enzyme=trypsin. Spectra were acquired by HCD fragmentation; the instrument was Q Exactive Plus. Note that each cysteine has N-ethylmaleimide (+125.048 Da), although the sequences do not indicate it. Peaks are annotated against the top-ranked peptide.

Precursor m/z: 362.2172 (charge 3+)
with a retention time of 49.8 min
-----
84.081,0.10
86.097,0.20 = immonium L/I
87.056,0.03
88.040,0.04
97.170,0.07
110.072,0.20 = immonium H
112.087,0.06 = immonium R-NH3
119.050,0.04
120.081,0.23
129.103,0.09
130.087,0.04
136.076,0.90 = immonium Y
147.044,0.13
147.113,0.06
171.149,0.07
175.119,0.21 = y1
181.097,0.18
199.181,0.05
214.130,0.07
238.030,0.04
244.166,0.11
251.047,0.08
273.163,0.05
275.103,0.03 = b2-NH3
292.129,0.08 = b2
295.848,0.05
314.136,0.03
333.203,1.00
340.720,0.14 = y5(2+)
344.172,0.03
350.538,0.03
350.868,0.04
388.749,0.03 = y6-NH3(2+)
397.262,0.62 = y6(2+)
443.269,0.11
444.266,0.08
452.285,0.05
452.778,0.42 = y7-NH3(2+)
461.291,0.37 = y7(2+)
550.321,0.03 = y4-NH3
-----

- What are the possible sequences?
  YQLIVHRR
Confidence in the match: near certain
Also possible: none close

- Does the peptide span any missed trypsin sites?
  The chain stayed uncut after R7, which makes 1.

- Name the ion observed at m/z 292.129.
  The ion b2 gives the peak at m/z 292.129; it corresponds to the first 2 residues (YQ), charge 1+.

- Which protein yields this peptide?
  CROL ALPHA (crol, O61360), residues 234 to 241.